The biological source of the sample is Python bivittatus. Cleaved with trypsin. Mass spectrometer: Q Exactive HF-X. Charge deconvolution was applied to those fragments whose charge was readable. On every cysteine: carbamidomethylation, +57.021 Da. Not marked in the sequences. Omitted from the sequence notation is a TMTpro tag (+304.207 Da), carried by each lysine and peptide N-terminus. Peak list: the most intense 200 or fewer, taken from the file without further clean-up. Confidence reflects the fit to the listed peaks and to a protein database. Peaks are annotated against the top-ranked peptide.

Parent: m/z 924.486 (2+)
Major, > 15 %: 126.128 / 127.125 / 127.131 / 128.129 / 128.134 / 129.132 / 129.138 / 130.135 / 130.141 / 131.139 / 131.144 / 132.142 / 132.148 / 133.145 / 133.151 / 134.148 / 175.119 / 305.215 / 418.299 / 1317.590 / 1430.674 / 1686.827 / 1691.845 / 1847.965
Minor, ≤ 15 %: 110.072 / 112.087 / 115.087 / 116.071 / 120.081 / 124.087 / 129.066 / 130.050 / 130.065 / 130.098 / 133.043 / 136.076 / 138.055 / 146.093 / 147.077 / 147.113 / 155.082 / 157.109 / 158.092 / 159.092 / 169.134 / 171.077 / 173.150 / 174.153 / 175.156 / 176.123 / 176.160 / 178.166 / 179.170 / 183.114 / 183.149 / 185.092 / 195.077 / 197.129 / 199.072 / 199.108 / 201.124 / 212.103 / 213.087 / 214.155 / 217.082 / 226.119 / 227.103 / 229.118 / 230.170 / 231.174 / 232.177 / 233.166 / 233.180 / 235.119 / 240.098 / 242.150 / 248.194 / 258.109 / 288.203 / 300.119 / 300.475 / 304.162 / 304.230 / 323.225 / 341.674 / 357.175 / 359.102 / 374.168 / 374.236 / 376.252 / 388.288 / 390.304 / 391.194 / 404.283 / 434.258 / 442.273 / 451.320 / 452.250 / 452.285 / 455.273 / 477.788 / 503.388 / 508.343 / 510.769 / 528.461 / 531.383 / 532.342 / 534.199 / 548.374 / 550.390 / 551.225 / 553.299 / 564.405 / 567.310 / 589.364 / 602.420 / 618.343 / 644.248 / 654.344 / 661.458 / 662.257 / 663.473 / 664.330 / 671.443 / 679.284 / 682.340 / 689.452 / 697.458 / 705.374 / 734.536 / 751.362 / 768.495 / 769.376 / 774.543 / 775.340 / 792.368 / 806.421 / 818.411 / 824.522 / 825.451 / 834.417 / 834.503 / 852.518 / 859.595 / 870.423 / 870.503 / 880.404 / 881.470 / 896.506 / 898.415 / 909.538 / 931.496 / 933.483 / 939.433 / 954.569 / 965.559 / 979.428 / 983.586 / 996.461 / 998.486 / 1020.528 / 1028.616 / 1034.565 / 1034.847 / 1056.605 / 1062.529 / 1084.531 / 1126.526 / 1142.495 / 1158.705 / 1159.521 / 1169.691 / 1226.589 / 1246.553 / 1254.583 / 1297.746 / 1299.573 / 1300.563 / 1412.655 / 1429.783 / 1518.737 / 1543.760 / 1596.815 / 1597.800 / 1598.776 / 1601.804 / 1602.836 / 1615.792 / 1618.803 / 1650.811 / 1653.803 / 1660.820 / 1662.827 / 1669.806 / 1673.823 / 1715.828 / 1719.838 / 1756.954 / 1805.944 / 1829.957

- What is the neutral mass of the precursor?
  First m/z − 1.00728, then × 2: 1846.957 Da.

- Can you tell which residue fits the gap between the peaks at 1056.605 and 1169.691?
  It works out to 113.086, which fits leucine or isoleucine (L/I) (residue mass 113.084).

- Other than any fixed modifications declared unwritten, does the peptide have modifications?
  No, none.

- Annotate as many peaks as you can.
  175.12 is y1; 304.16 is y2; 391.19 is y3; 551.23 is y4; 679.28 is y5; 792.37 is y6; 939.43 is y7; 996.46 is y8; 1159.52 is y9; 1246.55 is y10; 1317.59 is y11; 1430.67 is y12; 418.30 is b1; 531.38 is b2; 602.42 is b3; 689.45 is b4; 852.52 is b5; 909.54 is b6; 1056.61 is b7; 1169.69 is b8; 1297.75 is b9; 157.11 is y1-18; 158.09 is y1-17; 374.17 is y3-17; 534.20 is y4-17; 662.26 is y5-17; 775.34 is y6-17; 979.43 is y8-17; 1142.50 is y9-17; 1299.57 is y11-18; 1300.56 is y11-17; 1412.66 is y12-18; 671.44 is b4-18; 834.50 is b5-18; 390.30 is a1; 503.39 is a2; 661.46 is a4; 824.52 is a5; 1028.62 is a7; 1847.97 is precursor; 112.09 is Imm-R-17; 120.08 is Imm-F; 133.04 is Imm-C(cam); 136.08 is Imm-Y; 305.22 is intact tag; 126.13 is tag reporter; 127.13 is tag reporter; 127.13 is tag reporter; 128.13 is tag reporter; 128.13 is tag reporter; 129.13 is tag reporter; 129.14 is tag reporter; 130.14 is tag reporter; 130.14 is tag reporter; 131.14 is tag reporter; 131.14 is tag reporter; 132.14 is tag reporter; 132.15 is tag reporter; 133.15 is tag reporter; 133.15 is tag reporter; 134.15 is tag reporter; 176.12 is y1 iso1

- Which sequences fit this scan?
  LLASYGFIQCSER
Confidence: 0.99

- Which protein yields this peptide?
  Cold shock domain-containing protein E1 (CSDE1, A0A9F2WHG7), residues 125 to 137.

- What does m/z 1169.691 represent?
  The peak at m/z 1169.691 is the ion b8, which here means the first 8 residues (LLASYGFI), charge 1+.

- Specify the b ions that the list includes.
  b1, b2, b3, b4, b5, b6, b7, b8 and b9.

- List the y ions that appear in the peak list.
  y1, y2, y3, y4, y5, y6, y7, y8, y9, y10, y11 and y12.